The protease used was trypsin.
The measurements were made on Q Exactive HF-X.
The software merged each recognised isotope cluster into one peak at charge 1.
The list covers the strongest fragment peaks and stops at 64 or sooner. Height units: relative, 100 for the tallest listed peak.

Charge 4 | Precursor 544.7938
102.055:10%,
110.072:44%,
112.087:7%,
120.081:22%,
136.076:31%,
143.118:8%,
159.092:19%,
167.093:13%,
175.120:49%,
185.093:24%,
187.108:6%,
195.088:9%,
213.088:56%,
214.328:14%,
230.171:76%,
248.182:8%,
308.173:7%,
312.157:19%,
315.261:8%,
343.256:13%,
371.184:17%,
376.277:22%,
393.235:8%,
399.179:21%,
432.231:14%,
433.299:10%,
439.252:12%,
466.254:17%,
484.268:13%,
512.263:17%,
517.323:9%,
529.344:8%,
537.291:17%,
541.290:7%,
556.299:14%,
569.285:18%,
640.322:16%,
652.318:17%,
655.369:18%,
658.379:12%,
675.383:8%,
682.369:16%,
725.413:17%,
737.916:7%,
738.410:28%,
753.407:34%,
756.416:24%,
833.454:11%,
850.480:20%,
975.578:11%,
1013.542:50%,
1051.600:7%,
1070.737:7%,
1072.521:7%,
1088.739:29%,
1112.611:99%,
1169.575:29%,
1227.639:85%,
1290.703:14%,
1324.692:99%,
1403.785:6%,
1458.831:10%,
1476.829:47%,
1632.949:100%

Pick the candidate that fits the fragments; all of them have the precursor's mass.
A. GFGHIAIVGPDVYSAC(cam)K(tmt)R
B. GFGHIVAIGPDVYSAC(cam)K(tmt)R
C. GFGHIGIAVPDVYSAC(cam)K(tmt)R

C fits best. Count of matched b and y ions: 8 for A, 9 for B and 11 for C.

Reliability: 99%
Marked peaks:
| m/z | ion |
|---|---|
| 110.072 | immonium H |
| 112.087 | immonium R-NH3 |
| 120.081 | immonium F |
| 136.076 | immonium Y |
| 167.093 | int(GH-CO) |
| 175.120 | y(1) |
| 185.093 | int(PD-CO) |
| 195.088 | int(GH) |
| 213.088 | int(PD) |
| 230.171 | tag ion |
| 308.173 | int(GHI) |
| 312.157 | int(VPD) |
| 371.184 | a(4) |
| 399.179 | b(4) |
| 484.268 | a(5) |
| 512.263 | b(5) |
| 541.290 | a(6) |
| 569.285 | b(6) |
| 675.383 | y(3)-NH3 |
| 682.369 | b(7) |
| 725.413 | a(8) |
| 753.407 | b(8) |
| 833.454 | y(5)-NH3 |
| 850.480 | y(5) |
| 1013.542 | y(6) |
| 1112.611 | y(7) |
| 1227.639 | y(8) |
| 1324.692 | y(9) |